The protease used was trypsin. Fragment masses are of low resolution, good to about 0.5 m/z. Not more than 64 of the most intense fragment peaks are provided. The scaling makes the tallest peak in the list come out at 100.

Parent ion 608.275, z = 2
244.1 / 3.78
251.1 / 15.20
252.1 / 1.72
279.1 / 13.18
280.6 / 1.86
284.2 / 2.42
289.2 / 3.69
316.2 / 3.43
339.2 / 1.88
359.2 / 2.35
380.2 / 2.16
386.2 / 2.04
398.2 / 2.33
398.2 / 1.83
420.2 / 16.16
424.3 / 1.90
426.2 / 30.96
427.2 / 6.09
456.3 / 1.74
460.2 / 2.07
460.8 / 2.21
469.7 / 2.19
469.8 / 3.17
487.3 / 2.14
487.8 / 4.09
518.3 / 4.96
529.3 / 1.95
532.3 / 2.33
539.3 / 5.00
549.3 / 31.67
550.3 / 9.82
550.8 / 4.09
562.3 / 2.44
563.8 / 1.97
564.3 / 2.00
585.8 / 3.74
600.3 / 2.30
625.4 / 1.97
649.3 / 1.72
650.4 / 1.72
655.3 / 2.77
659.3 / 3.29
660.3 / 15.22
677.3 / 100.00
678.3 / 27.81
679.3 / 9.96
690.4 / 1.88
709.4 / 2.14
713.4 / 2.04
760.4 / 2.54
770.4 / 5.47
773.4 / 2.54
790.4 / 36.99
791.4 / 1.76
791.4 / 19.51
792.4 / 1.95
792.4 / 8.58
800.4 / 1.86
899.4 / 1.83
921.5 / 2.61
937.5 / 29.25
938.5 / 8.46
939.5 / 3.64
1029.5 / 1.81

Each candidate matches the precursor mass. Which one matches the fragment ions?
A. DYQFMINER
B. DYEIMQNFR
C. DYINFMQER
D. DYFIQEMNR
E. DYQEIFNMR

The peptide is DYFIQEMNR (D). b and y ions matched: 3 for A, 4 for B, 4 for C, 10 for D and 6 for E.

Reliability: 99%
Explained peaks: 289.2 = y2 | 420.2 = y3 | 549.3 = y4 | 677.3 = y5 | 790.4 = y6 | 937.5 = y7 | 550.8 = y8^2 | 279.1 = b2 | 426.2 = b3 | 539.3 = b4 | 532.3 = y4-17 | 659.3 = y5-18 | 660.3 = y5-17 | 773.4 = y6-17 | 251.1 = a2 | 398.2 = a3 | 427.2 = b3 M+1 | 550.3 = y4 M+1 | 678.3 = y5 M+1 | 791.4 = y6 M+1 | 938.5 = y7 M+1